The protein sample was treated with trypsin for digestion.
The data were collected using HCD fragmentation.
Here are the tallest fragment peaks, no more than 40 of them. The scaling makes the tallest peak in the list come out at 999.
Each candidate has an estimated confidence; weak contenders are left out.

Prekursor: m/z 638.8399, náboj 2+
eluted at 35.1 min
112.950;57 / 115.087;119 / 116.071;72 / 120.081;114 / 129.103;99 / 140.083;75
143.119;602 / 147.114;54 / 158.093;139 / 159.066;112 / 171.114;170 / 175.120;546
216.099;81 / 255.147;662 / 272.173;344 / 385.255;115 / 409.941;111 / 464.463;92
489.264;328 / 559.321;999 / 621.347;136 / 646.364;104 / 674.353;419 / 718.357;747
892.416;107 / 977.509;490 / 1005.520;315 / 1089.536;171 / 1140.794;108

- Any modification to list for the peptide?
  No.

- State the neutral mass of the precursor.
  1275.665 Da; that is (m/z − 1.00728) times 2.

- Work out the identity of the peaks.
  120.08 immonium F, 143.12 a2, 158.09 y1-17, 171.11 b2, 175.12 y1, 255.15 y2-17, 272.17 y2, 385.26 y3, 489.26 y8^2, 559.32 y5, 674.35 y6, 718.36 b6, 892.42 b8, 977.51 y8, 1005.52 b9, 1089.54 y9-17

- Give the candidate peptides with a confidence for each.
  AVEFRDSSLPR
How sure: confident

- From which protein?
  Proline-rich protein 14 (PRR14, Q9BWN1), residues 520 to 530.

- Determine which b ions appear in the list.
  b2, b6, b8 and b9.

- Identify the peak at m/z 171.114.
  m/z 171.114 is b2: the first 2 residues (AV), charge 1+.

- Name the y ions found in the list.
  y1, y2, y3, y5, y6 and y8.